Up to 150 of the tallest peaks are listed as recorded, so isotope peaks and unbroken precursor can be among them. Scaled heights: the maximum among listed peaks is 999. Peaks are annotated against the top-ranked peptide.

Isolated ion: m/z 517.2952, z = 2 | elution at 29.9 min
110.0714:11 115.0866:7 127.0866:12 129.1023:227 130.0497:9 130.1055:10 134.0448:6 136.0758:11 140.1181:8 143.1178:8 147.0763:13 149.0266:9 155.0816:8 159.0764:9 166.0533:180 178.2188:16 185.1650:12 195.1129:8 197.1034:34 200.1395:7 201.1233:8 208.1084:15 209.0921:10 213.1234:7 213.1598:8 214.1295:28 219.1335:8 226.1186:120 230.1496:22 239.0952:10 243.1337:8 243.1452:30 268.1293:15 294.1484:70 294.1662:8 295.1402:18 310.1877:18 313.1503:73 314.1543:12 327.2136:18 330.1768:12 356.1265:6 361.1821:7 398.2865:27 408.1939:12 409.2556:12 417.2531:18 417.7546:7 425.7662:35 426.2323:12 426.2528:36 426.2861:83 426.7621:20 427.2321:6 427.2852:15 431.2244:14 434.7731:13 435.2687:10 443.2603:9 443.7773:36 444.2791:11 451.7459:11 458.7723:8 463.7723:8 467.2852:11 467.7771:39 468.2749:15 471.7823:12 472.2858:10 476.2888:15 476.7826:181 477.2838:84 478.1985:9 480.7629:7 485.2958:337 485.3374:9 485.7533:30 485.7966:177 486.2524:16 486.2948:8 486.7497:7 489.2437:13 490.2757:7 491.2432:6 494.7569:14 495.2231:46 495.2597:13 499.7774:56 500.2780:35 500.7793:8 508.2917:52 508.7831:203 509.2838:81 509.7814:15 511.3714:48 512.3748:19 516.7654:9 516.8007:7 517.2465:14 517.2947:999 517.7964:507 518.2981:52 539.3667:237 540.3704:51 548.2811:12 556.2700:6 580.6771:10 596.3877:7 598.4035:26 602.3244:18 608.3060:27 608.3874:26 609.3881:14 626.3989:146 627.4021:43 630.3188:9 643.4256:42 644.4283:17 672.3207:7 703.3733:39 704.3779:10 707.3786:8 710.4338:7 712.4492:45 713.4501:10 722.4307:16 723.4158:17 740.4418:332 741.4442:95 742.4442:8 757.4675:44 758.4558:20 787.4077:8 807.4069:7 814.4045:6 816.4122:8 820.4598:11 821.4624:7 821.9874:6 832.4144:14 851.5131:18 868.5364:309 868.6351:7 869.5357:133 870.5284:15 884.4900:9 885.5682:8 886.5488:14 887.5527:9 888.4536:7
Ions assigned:
166.0533 y1
185.1650 internal-LV-28
197.1034 b2-17
201.1233 internal-LS
213.1598 internal-LV
214.1295 b2
230.1496 y2-64
243.1452 internal-NK
294.1484 y2
310.1877 b3-17
327.2136 b3
330.1768 internal-SNK
398.2865 a4
408.1939 y3
409.2556 b4-17
425.7662 b8-18^2+
426.2861 b4
427.2852 b4 iso1
431.2244 y4-64
434.7731 b8^2+
443.2603 internal-LSNK
478.1985 y4-17
485.2958 prec-64^2+
485.7966 prec-64^2+ iso1
486.2948 prec-64^2+ iso2
495.2231 y4
508.2917 prec-18^2+
508.7831 prec-17^2+
509.2838 prec-17^2+ iso1
509.7814 prec-17^2+ iso2
511.3714 a5
512.3748 a5 iso1
517.2947 prec^2+
517.7964 prec^2+ iso1
518.2981 prec^2+ iso2
539.3667 b5
540.3704 b5 iso1
598.4035 a6
608.3060 y5
608.3874 b6-18
609.3881 b6-18 iso1
626.3989 b6
627.4021 b6 iso1
707.3786 y6
712.4492 a7
713.4501 a7 iso1
722.4307 b7-18
723.4158 b7-17
740.4418 b7
741.4442 b7 iso1
742.4442 b7 iso2
820.4598 y7
821.4624 y7 iso1
851.5131 b8-17
868.5364 b8
869.5357 b8 iso1
Peptide call: GRLVLSNKM[Oxidation]
Confidence in the match: 99%
Alternatives: none in contention
Mods: oxidation on M9
Chemical formula: C43H80N14O13S
Calculated monoisotopic mass: 1032.5750 Da
Precursor mass error: +0.8 ppm
Explained intensity: 72%
Cleavages seen: 7 of 8
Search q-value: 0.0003
From protein: Protein CASP (CUX1, Q13948)
Position in protein: 608-616
Measured neutral mass: 1032.576 Da
Order not shown by the fragments: G1-R2

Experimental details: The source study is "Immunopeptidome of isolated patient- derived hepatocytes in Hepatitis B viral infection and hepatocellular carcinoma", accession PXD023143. Biological source: Homo sapiens. The sample: extract: HLA-I bound peptides (immunoprecipitation). Keep in mind that nobody digested this sample with a protease before measuring it. Run on Orbitrap Fusion Lumos, fragmented with HCD.